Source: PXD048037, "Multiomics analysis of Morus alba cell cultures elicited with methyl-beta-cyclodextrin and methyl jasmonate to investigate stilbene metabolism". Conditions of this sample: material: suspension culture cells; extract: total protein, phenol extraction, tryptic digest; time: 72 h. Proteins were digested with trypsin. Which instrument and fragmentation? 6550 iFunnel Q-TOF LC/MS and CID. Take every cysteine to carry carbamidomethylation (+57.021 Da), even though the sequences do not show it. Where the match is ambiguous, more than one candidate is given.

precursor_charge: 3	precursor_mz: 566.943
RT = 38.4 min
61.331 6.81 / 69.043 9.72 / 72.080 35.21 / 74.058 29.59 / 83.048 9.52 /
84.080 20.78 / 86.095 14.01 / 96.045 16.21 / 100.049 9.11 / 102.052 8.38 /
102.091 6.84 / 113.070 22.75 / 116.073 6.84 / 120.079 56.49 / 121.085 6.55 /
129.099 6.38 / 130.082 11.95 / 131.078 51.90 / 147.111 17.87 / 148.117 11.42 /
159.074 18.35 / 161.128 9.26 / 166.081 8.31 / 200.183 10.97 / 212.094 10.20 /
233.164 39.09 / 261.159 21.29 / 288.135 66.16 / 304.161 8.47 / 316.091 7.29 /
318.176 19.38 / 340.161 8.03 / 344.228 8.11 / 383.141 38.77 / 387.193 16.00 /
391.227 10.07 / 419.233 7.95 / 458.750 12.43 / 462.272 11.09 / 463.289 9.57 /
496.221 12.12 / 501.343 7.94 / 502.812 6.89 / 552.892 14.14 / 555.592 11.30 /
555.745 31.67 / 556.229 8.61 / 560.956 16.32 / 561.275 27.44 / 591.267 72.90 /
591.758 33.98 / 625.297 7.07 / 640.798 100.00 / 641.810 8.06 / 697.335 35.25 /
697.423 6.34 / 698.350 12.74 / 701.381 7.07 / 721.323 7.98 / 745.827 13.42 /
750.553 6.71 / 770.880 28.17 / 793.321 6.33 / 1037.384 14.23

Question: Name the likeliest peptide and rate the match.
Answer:
1. GTFIVAGGYDREDGNK, probability 0.99

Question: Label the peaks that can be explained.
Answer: 147.111 (y1); 261.159 (y2); 318.176 (y3); 555.745 (y10^2+); 591.267 (y11^2+); 640.798 (y12^2+); 697.335 (y13^2+); 770.880 (y14^2+); 159.074 (b2); 419.233 (b4); 288.135 (b3-H2O); 625.297 (b12-NH3^2+); 561.275 (precursor-NH3^3+); 72.080 (imm. V); 84.080 (imm. K-NH3); 86.095 (imm. L/I); 120.079 (imm. F)

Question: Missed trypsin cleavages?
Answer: 1; cleavage was missed after R11.